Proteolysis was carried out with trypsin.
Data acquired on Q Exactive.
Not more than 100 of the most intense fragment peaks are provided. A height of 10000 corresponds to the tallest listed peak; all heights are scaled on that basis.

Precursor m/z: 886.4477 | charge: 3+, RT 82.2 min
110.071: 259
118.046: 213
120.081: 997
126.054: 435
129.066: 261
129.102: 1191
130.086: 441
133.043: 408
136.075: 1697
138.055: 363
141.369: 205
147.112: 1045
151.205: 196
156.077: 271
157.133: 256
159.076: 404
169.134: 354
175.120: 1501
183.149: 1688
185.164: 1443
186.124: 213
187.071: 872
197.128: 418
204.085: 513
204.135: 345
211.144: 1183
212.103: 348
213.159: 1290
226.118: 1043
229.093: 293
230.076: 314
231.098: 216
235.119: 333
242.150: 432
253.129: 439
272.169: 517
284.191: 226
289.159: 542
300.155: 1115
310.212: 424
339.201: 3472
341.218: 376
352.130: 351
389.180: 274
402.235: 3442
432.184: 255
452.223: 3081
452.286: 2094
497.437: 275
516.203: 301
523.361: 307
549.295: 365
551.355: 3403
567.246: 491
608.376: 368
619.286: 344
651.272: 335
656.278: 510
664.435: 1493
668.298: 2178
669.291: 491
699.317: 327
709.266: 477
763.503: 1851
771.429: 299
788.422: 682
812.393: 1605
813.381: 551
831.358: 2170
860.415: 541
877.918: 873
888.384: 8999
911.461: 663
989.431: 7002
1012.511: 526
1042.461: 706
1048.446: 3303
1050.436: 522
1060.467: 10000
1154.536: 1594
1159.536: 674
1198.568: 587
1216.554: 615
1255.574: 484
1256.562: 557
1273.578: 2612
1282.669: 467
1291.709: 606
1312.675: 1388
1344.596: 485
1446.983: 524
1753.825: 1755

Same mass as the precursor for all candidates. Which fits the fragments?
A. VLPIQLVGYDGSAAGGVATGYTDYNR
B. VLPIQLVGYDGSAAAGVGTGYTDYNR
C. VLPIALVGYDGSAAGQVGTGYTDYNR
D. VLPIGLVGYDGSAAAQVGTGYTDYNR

A, peptide VLPIQLVGYDGSAAGGVATGYTDYNR.

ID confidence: 0.99
Interpreted peaks: 129.066 is int AG | 136.075 is imm Y | 159.076 is int SA | 175.120 is y1 | 183.149 is int LP-CO | 185.164 is a2 | 211.144 is int LP | 213.159 is b2 | 242.150 is int IQ | 289.159 is y2 | 310.212 is b3 | 339.201 is int PIQ | 341.218 is int QLV | 452.223 is y3 | 452.286 is int LPIQ | 523.361 is a5 | 551.355 is b5 | 567.246 is y4 | 608.376 is int PIQLVG | 651.272 is y5-NH3 | 664.435 is b6 | 668.298 is y5 | 699.317 is y14-H2O 2+ | 763.503 is b7 | 831.358 is y6 | 888.384 is y7 | 989.431 is y8 | 1042.461 is y9-H2O | 1060.467 is y9 | 1159.536 is y10 | 1216.554 is y11 | 1255.574 is y12-H2O | 1256.562 is y12-NH3 | 1273.578 is y12 | 1344.596 is y13